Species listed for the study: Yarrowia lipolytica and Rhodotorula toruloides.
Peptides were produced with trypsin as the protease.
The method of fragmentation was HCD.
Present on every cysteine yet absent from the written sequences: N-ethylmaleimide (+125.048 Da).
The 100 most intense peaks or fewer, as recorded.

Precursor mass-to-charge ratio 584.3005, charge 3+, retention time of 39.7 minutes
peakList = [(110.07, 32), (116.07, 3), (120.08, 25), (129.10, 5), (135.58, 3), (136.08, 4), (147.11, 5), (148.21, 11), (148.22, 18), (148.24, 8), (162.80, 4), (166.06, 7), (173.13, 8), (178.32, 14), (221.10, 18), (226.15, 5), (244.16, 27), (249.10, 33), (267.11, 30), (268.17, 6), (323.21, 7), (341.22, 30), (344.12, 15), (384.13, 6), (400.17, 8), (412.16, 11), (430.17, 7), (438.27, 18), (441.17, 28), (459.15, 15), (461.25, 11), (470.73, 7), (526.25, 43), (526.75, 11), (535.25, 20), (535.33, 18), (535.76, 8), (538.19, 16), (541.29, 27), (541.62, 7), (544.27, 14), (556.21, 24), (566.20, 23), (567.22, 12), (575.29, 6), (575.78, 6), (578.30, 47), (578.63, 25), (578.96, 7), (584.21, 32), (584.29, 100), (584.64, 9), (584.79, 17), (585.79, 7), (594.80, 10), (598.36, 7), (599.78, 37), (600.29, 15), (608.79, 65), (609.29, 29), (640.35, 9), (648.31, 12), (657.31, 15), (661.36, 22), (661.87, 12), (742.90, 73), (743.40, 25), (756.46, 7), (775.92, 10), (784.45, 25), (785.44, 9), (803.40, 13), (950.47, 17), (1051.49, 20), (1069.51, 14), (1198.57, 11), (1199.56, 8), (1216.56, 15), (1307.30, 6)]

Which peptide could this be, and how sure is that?
EHYLRPASDFPPPPK (prob. 99%)

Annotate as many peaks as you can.
y13++ = 742.90, b10++ = 608.79, precursor-H2O+++ = 578.30, b9-H2O++ = 526.25, b10-H2O++ = 599.78, b2-H2O = 249.10, imm(H) = 110.07, y3 = 341.22, b2 = 267.11, b10++ isotope = 609.29, y2 = 244.16, y14+++ = 541.29, imm(F) = 120.08, precursor-H2O+++ isotope = 578.63, y13++ isotope = 743.40, y12++ = 661.36, b9-H2O = 1051.49, b9++ = 535.25, y5 = 535.33, y4 = 438.27, b11++ = 657.31, b10 = 1216.56, b10-H2O++ isotope = 600.29, b9 = 1069.51, b11-H2O++ = 648.31, y12++ isotope = 661.87, b9-H2O++ isotope = 526.75, b10-H2O = 1198.57, b3-H2O = 412.16, b10-H2O isotope = 1199.56, y14+++ isotope = 541.62, y3-H2O = 323.21, b3 = 430.17, y5++ = 268.17, y1-H2O = 129.10, y2-H2O = 226.15, y1 = 147.11, imm(Y) = 136.08